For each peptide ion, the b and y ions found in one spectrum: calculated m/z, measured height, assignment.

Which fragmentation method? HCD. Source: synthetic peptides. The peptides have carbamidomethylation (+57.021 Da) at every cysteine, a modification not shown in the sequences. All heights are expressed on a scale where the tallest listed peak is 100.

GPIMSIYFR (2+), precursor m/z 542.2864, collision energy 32
MZ 155.08 INT 74 b2, MZ 175.12 INT 9 y1, MZ 268.17 INT 29 b3, MZ 322.19 INT 5 y2, MZ 399.21 INT 3 b4,
MZ 485.25 INT 13 y3, MZ 513.78 INT 3 y8(2+), MZ 598.33 INT 17 y4, MZ 685.37 INT 78 y5, MZ 816.41 INT 100 y6,
MZ 929.49 INT 33 y7

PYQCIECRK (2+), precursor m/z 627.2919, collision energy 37
MZ 147.11 INT 5 y1, MZ 261.12 INT 44 b2, MZ 303.21 INT 5 y2, MZ 353.19 INT 2 y5(2+), MZ 389.18 INT 19 b3,
MZ 433.20 INT 5 y6(2+), MZ 463.24 INT 35 y3, MZ 497.23 INT 6 y7(2+), MZ 549.21 INT 6 b4, MZ 578.77 INT 12 y8(2+),
MZ 592.29 INT 33 y4, MZ 662.30 INT 1 b5, MZ 705.37 INT 29 y5, MZ 865.40 INT 100 y6, MZ 993.46 INT 77 y7,
MZ 1156.52 INT 46 y8

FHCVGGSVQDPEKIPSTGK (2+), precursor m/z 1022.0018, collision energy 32
MZ 147.11 INT 3 y1, MZ 204.13 INT 5 y2, MZ 285.13 INT 49 b2, MZ 305.18 INT 11 y3, MZ 392.21 INT 9 y4,
MZ 445.17 INT 36 b3, MZ 489.27 INT 100 y5, MZ 544.23 INT 11 b4, MZ 544.23 INT 11 b10(2+), MZ 601.26 INT 4 b5,
MZ 602.35 INT 12 y6, MZ 658.28 INT 5 b6, MZ 730.45 INT 4 y7, MZ 745.31 INT 6 b7, MZ 777.87 INT 3 b14(2+),
MZ 844.38 INT 8 b8, MZ 879.94 INT 8 y17(2+), MZ 948.47 INT 8 y18(2+), MZ 956.54 INT 36 y9, MZ 972.44 INT 7 b9,
MZ 1087.46 INT 33 b10, MZ 1199.63 INT 3 y11, MZ 1313.56 INT 3 b12, MZ 1385.73 INT 2 y13, MZ 1441.65 INT 7 b13,
MZ 1499.77 INT 11 y15, MZ 1554.74 INT 11 b14, MZ 1598.84 INT 5 y16, MZ 1758.87 INT 5 y17

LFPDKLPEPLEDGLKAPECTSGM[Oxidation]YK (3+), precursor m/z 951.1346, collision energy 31
MZ 147.11 INT 5 y1, MZ 261.16 INT 17 b2, MZ 310.18 INT 8 y2, MZ 358.21 INT 2 b3, MZ 457.21 INT 2 y3,
MZ 514.23 INT 3 y4, MZ 544.72 INT 6 y9(2+), MZ 580.24 INT 4 y10(2+), MZ 601.33 INT 8 b5, MZ 644.29 INT 5 y11(2+),
MZ 702.31 INT 3 y6, MZ 714.42 INT 27 b6, MZ 729.34 INT 11 y13(2+), MZ 786.86 INT 2 y14(2+), MZ 862.34 INT 5 y7,
MZ 882.48 INT 6 b16(2+), MZ 940.51 INT 4 b8, MZ 956.45 INT 35 y17(2+), MZ 1020.97 INT 3 y18(2+), MZ 1069.49 INT 100 y19(2+),
MZ 1088.44 INT 55 y9, MZ 1126.03 INT 18 y20(2+), MZ 1159.48 INT 25 y10, MZ 1190.08 INT 5 y21(2+), MZ 1247.60 INT 5 y22(2+),
MZ 1287.57 INT 13 y11, MZ 1296.12 INT 17 y23(2+), MZ 1394.72 INT 5 b12, MZ 1457.68 INT 6 y13

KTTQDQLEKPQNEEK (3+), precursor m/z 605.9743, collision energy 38
MZ 147.11 INT 22 y1, MZ 203.10 INT 4 y3(2+), MZ 230.15 INT 5 b2, MZ 276.16 INT 17 y2, MZ 287.65 INT 2 b5(2+),
MZ 324.15 INT 1 y5(2+), MZ 331.20 INT 2 b3, MZ 351.67 INT 1 b6(2+), MZ 372.68 INT 13 y6(2+), MZ 405.20 INT 4 y3,
MZ 436.73 INT 6 y7(2+), MZ 459.26 INT 4 b4, MZ 501.25 INT 2 y8(2+), MZ 519.24 INT 20 y4, MZ 557.79 INT 1 y9(2+),
MZ 574.28 INT 15 b5, MZ 621.82 INT 3 y10(2+), MZ 647.30 INT 8 y5, MZ 679.33 INT 4 y11(2+), MZ 702.34 INT 11 b6,
MZ 743.36 INT 3 y12(2+), MZ 744.35 INT 100 y6, MZ 770.88 INT 2 b13(2+), MZ 793.89 INT 7 y13(2+), MZ 815.43 INT 6 b7,
MZ 835.41 INT 1 b14(2+), MZ 844.41 INT 7 y14(2+), MZ 872.45 INT 18 y7, MZ 944.47 INT 9 b8, MZ 1001.49 INT 12 y8,
MZ 1072.56 INT 3 b9, MZ 1114.57 INT 7 y9, MZ 1242.63 INT 2 y10, MZ 1357.66 INT 2 y11

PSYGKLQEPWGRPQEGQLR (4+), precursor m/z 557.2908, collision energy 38
MZ 175.12 INT 37 y1, MZ 185.09 INT 20 b2, MZ 288.20 INT 8 y2, MZ 414.22 INT 4 y7(2+), MZ 441.90 INT 5 y11(3+),
MZ 473.28 INT 10 y4, MZ 492.27 INT 4 y8(2+), MZ 520.78 INT 22 y9(2+), MZ 585.29 INT 6 b15(3+), MZ 602.33 INT 7 y5,
MZ 613.82 INT 31 y10(2+), MZ 662.35 INT 100 y11(2+), MZ 681.36 INT 6 y17(3+), MZ 710.37 INT 8 y18(3+), MZ 726.87 INT 27 y12(2+),
MZ 790.90 INT 35 y13(2+), MZ 827.44 INT 22 y7, MZ 847.44 INT 37 y14(2+), MZ 940.00 INT 12 y16(2+)

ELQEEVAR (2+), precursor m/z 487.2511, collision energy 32
MZ 175.12 INT 20 y1, MZ 237.64 INT 1 y4(2+), MZ 243.13 INT 8 b2, MZ 246.16 INT 45 y2, MZ 345.22 INT 38 y3,
MZ 366.19 INT 6 y6(2+), MZ 371.19 INT 3 b3, MZ 422.73 INT 2 y7(2+), MZ 474.27 INT 56 y4, MZ 500.24 INT 1 b4,
MZ 603.31 INT 100 y5, MZ 629.28 INT 1 b5, MZ 731.37 INT 71 y6, MZ 844.45 INT 2 y7

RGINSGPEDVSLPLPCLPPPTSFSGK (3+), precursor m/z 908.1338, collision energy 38
MZ 147.11 INT 33 y1, MZ 204.13 INT 10 y2, MZ 291.17 INT 6 y3, MZ 406.21 INT 8 b8(2+), MZ 441.26 INT 7 b4,
MZ 525.27 INT 14 y5, MZ 585.31 INT 26 b6, MZ 723.37 INT 28 y7, MZ 811.41 INT 18 b8, MZ 820.42 INT 57 y8,
MZ 917.47 INT 100 y9, MZ 926.43 INT 56 b9, MZ 1030.56 INT 11 y10, MZ 1112.53 INT 11 b11, MZ 1225.62 INT 23 b12,
MZ 1287.64 INT 9 y12, MZ 1435.75 INT 7 b14

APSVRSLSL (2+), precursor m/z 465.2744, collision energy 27
MZ 132.10 INT 11 y1, MZ 169.10 INT 14 b2, MZ 219.13 INT 15 y2, MZ 256.13 INT 2 b3, MZ 355.20 INT 1 b4,
MZ 356.21 INT 2 b7(2+), MZ 381.23 INT 1 y7(2+), MZ 399.73 INT 7 b8(2+), MZ 429.76 INT 100 y8(2+), MZ 511.30 INT 1 b5,
MZ 575.35 INT 7 y5, MZ 598.33 INT 2 b6, MZ 674.42 INT 9 y6, MZ 711.41 INT 15 b7, MZ 761.45 INT 62 y7,
MZ 798.45 INT 12 b8, MZ 858.50 INT 12 y8

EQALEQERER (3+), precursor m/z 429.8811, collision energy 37
MZ 175.12 INT 35 y1, MZ 230.63 INT 18 y3(2+), MZ 258.11 INT 7 b2, MZ 295.16 INT 4 y4(2+), MZ 304.16 INT 13 y2,
MZ 359.19 INT 36 y5(2+), MZ 423.71 INT 71 y6(2+), MZ 442.23 INT 1 b4, MZ 460.26 INT 5 y3, MZ 480.25 INT 63 y7(2+),
MZ 492.74 INT 1 b8(2+), MZ 515.77 INT 100 y8(2+), MZ 579.80 INT 3 y9(2+), MZ 589.31 INT 2 y4, MZ 717.36 INT 2 y5,
MZ 846.41 INT 3 y6, MZ 984.47 INT 1 b8

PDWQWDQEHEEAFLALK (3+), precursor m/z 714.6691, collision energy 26
MZ 147.11 INT 25 y1, MZ 213.09 INT 50 b2, MZ 260.20 INT 13 y2, MZ 331.23 INT 5 y3, MZ 399.17 INT 21 b3,
MZ 444.32 INT 3 y4, MZ 527.22 INT 25 b4, MZ 529.29 INT 14 y9(2+), MZ 611.75 INT 11 b9(2+), MZ 657.84 INT 19 y11(2+),
MZ 662.42 INT 8 y6, MZ 676.27 INT 9 b10(2+), MZ 713.30 INT 9 b5, MZ 776.31 INT 9 b12(2+), MZ 791.47 INT 9 y7,
MZ 808.39 INT 87 y13(2+), MZ 828.33 INT 10 b6, MZ 849.84 INT 13 b13(2+), MZ 872.42 INT 30 y14(2+), MZ 906.39 INT 16 b14(2+),
MZ 920.51 INT 19 y8, MZ 941.91 INT 21 b15(2+), MZ 956.39 INT 4 b7, MZ 965.46 INT 100 y15(2+), MZ 998.45 INT 4 b16(2+),
MZ 1022.97 INT 55 y16(2+), MZ 1057.57 INT 10 y9